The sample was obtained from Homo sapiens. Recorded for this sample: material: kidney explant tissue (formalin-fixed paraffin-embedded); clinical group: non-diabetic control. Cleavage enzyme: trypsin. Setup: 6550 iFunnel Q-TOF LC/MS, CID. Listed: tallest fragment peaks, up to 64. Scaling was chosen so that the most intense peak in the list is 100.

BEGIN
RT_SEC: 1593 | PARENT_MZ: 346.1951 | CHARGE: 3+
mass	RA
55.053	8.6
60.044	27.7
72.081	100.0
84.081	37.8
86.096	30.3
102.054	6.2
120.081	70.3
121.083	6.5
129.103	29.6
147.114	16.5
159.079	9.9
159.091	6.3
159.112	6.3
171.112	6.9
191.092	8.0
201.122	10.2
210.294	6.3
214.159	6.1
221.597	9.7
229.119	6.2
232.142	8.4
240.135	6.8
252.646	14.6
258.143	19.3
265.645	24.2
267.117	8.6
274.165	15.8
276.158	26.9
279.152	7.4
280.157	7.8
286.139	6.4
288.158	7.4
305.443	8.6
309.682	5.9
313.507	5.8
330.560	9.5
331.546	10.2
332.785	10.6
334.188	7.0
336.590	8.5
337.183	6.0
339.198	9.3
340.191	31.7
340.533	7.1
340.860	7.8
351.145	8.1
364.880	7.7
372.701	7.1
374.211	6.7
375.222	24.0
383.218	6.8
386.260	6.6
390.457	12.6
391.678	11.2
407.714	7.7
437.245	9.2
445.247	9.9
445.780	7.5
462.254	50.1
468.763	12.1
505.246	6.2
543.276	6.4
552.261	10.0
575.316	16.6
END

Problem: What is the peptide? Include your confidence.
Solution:
1. FKIDASVEK [99%]

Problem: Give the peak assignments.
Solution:
imm S	60.04
imm V	72.08
imm K-NH3	84.08
imm L/I	86.10
imm E	102.05
imm F	120.08
imm F 13C	121.08
y1-H2O	129.10
y1	147.11
internal ID-CO	201.12
internal ID	229.12
b4++	252.65
y2-H2O	258.14
y2	276.16
b5++	288.16
precursor-H2O+++	340.19
b7-NH3++	372.70
y3	375.22
y8++	445.25
y4	462.25
b5	575.32

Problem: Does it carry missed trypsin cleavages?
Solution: The missed-cleavage count is 1, with no cut after K2.

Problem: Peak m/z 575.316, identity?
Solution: At m/z 575.316: b5, corresponding to the first 5 residues (FKIDA), charge 1+.